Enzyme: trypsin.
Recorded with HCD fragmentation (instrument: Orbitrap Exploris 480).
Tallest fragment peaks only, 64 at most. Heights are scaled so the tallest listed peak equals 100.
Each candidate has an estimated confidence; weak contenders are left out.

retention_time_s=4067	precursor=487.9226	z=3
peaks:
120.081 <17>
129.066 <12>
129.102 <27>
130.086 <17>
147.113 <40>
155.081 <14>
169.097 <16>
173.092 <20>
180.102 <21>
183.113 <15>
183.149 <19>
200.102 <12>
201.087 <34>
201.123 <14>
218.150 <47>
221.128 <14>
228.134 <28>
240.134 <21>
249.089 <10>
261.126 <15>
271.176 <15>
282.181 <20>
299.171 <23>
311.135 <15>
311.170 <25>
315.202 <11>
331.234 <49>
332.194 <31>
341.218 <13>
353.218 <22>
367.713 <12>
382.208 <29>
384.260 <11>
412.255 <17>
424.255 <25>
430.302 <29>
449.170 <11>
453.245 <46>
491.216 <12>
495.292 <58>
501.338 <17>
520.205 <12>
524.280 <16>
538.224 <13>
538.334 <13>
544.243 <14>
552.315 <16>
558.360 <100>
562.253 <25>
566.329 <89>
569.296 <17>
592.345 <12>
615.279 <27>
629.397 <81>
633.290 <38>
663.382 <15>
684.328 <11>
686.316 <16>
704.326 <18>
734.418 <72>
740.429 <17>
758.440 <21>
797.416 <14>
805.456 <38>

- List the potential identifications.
  * LM[+15.9949]TEAAAEAGAVLAK - secure, 99%

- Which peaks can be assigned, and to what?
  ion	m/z
y(1) +K	147.113
y(2) +A	218.150
y(3) +L	331.234
y(4) +V	430.302
y(5) +A	501.338
y(6) +G	558.360
y(7) +A	629.397
y(7)++	315.202
y(8) +E	758.440
b(2) +LM[+15.9949]	261.126
b(4) +TE	491.216
b(5) +A	562.253
b(6) +A	633.290
b(7) +A	704.326
y(1)-H2O	129.102
y(1)-NH3	130.086
y(2)-NH3	201.123
y(8)-H2O	740.429
b(5)-H2O	544.243
b(6)-CH4SO	569.296
b(6)-H2O	615.279
b(7)-H2O	686.316
internal AGA	200.102
internal GAV	228.134
internal AGAV	299.171
internal GAVL	341.218
internal M[+15.9949]TEA	449.170

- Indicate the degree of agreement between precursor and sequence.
  Theoretical m/z 487.9254; mass error -5.8 ppm.

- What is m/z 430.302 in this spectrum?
  The m/z 430.302 peak is y(4), meaning the last 4 residues (VLAK), charge 1+.

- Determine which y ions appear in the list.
  y1, y2, y3, y4, y5, y6, y7 and y8.